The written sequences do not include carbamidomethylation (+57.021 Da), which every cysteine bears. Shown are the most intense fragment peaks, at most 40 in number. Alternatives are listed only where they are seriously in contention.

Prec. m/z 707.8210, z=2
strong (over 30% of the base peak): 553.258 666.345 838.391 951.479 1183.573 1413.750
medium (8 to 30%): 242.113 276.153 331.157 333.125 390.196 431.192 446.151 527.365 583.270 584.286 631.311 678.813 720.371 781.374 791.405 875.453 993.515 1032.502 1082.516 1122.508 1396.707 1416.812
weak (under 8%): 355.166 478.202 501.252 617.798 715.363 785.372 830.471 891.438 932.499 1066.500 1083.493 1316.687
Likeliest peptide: ACTMLGDIYNEK, 99%
Mods: only the fixed ones
Calculated monoisotopic mass: 1413.6268 Da
Error: +0.4 ppm
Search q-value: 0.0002
Observed mass: 1413.627 Da
Residues whose order the peaks leave open: A1-C2, E11-K12
Peak labels: y2+ = 276.153 | b3+ = 333.125 | y3+ = 390.196 | b4-H2O+ = 446.151 | y4+ = 553.258 | y10-H2O++ = 583.270 | y5+ = 666.345 | y6+ = 781.374 | y7+ = 838.391 | y8+ = 951.479 | y9+ = 1082.516 | y10+ = 1183.573

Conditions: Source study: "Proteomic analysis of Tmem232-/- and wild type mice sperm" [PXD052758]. The biological source of the sample is Mus musculus. Sample details: material: sperm from caudal epididymis; time: 8 weeks old; multiplexed genotypes: Tmem232 knockout and wild type. Digestion: trypsin. The mass spectrometer used for acquisition was timsTOF Pro. The software merged each recognised isotope cluster into one peak at charge 1.